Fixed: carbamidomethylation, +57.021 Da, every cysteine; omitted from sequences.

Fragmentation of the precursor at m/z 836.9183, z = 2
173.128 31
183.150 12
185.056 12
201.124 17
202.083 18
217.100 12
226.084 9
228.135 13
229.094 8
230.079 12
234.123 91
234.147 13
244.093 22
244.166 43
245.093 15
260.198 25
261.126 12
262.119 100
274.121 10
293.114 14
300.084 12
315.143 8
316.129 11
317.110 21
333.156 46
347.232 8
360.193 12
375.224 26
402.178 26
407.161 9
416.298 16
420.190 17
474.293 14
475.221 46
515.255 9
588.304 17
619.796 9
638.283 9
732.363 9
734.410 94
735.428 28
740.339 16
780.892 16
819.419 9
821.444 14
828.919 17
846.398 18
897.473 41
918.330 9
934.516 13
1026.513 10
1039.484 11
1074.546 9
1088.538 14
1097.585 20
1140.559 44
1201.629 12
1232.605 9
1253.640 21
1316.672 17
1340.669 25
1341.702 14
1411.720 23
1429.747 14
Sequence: NFASINEYPYVDIK
Confidence: 99%
Calculated mass: 1671.8144 Da; Error: +4.5 ppm; Bond coverage: 10 of 13
Peak assignments: 262.119 b2, 734.410 y6, 234.123 a2, 333.156 b3, 475.221 internal-PYVD, 1140.559 y9, 897.473 y7, 173.128 internal-SI-CO, 375.224 y3, 402.178 b4-H2O, 1340.669 y11, 260.198 y2, 1411.720 y12, 244.093 internal-NE, 1253.640 y10, 201.124 internal-SI, 420.190 b4, 588.304 internal-PYVDI, 245.093 b2-NH3, 474.293 y4, 293.114 internal-EY, 228.135 internal-IN, 261.126 internal-YP, 360.193 internal-PYV, 316.129 b3-NH3, 1026.513 y8, 226.084 internal-NE-H2O, 515.255 b5-H2O, 315.143 b3-H2O

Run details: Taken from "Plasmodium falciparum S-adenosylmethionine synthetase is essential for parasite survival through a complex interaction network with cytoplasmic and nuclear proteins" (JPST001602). The sample: organism: Plasmodium falciparum; strain: NF54; extract: streptavidin pull-down of biotinylated proteins; method: nanoLC-MS/MS Orbitrap Exploris 480 DDA positive mode. Enzyme used for proteolysis: trypsin. Peptides were fragmented with HCD.